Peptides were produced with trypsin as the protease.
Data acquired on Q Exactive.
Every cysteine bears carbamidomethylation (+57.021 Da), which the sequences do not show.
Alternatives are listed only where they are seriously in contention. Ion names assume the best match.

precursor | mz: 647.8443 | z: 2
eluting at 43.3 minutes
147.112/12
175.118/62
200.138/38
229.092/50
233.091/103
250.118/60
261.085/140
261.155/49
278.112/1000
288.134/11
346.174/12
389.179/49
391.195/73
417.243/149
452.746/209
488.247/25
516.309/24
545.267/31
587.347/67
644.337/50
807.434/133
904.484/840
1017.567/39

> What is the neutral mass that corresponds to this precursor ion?
Evaluating 2 × (m/z − 1.00728) gives 1293.674 Da.

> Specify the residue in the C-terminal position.
Lysine [K].

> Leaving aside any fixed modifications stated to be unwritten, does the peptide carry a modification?
No.

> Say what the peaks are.
147.112 = y1 | 261.155 = y3 | 417.243 = y5 | 516.309 = y6 | 587.347 = y7 | 807.434 = y9 | 904.484 = y10 | 452.746 = y10 2+ | 1017.567 = y11 | 278.112 = b2 | 391.195 = b3 | 488.247 = b4 | 545.267 = b5 | 261.085 = b2-NH3 | 250.118 = a2 | 389.179 = int PGYA

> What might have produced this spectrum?
1. YNLPGYAVGVGGK	0.99

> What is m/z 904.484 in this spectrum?
What appears at m/z 904.484 is y10, namely the last 10 residues (PGYAVGVGGK), charge 1+.

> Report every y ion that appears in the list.
y1, y3, y5, y6, y7, y9, y10 and y11.

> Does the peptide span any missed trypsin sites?
None.

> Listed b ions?
b2, b3, b4 and b5.